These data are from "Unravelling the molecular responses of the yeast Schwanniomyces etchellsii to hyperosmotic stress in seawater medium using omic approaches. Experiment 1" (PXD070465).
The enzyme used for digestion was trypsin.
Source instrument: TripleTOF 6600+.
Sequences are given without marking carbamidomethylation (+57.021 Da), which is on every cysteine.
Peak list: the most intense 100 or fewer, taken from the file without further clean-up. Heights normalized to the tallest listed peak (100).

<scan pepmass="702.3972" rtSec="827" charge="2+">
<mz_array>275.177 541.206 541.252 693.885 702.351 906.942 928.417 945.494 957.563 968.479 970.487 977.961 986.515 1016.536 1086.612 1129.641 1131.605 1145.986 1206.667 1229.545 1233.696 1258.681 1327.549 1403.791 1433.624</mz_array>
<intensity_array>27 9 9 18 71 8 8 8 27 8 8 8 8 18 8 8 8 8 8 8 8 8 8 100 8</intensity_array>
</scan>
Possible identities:
- AVFEKEQAIIQK | 90%
Modifications: none; Elemental formula: C64H106N16O19; Monoisotopic mass: 1402.7820 Da; Intensity explained: 45%; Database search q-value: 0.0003; Order taken from the database: A1-V2, K5-I9, Q11-K12
Explained peaks: 693.89 (precursor-17^2) | 957.56 (y8) | 1016.54 (b9) | 1086.61 (y9) | 1129.64 (b10) | 1233.70 (y10) | 1403.79 (precursor)